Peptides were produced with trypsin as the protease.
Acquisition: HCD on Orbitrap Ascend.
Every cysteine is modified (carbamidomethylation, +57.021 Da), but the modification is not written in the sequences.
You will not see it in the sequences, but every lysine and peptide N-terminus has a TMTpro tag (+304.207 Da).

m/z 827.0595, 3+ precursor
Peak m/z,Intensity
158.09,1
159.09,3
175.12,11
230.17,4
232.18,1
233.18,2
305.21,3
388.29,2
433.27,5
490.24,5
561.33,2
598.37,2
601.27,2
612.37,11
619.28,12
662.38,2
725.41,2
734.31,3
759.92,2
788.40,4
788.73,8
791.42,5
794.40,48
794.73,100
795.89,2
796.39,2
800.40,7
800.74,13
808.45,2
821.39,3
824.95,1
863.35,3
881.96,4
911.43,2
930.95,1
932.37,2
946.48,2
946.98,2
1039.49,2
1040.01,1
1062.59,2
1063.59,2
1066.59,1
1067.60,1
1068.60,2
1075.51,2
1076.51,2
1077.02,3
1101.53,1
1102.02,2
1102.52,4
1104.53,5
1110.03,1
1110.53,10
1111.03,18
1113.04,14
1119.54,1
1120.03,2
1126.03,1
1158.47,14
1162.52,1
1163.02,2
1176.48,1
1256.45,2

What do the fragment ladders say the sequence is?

A precursor at m/z 827.0595 with charge 3+ means a neutral mass of 2478.157 Da.

y ladder (C-terminus first), start = water + proton (19.018):
y1 175.12: +156.10 = R
y3 490.24: +315.12 = possibly E + W
y4 619.28: +129.04 = E
y5 734.31: +115.03 = D
y6 863.35: +129.04 = E
y(n) 1256.45: +393.10 = residues left unassigned
Intact peptide (MH+) less the final y ion: 1222.71 = residues left unassigned

Take a proton (1.007) as the start and read the b series from the N-terminus:
b1 433.27: +432.26 = Q with the terminal +304.21
b2 561.33: +128.06 = Q
b3 662.38: +101.05 = T
b4 791.42: +129.04 = E

Across the two ladders, b 791.42 to the complement of y 1256.45: 432.30 = K(+304.21)

So far the sequence reads QQTEK[393.10 Da]EDE[315.12 Da]R, with masses in place of the unread parts.

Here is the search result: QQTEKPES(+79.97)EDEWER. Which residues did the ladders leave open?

393.10: PES(+79.97), 393.094 by calculation
315.12: WE, 315.122 by calculation
Whole peptide: calculated 2478.156 Da, measured 2478.157.

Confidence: almost certain
Fragment assignments: 158.09 -> y1-NH3, 159.09 -> imm(W), 175.12 -> y1, 305.21 -> intact tag, 433.27 -> b1, 490.24 -> y3, 561.33 -> b2, 601.27 -> y4-H2O, 612.37 -> b5 2+, 619.28 -> y4, 662.38 -> b3, 725.41 -> b7 2+, 734.31 -> y5, 759.92 -> b8-H3PO4 2+, 791.42 -> b4, 794.40 -> precursor-H3PO4 3+, 794.73 -> precursor-H3PO4 3+ 13C, 795.89 -> y10-H3PO4 2+, 796.39 -> y10-H3PO4 2+ 13C, 800.40 -> b8-NH3 2+, 821.39 -> precursor-NH3 3+, 863.35 -> y6, 881.96 -> b10-H3PO4 2+, 930.95 -> b10 2+, 932.37 -> y7-H3PO4, 946.48 -> b11-H3PO4 2+, 946.98 -> b11-H3PO4 2+ 13C, 1158.47 -> y9-H3PO4, 1256.45 -> y9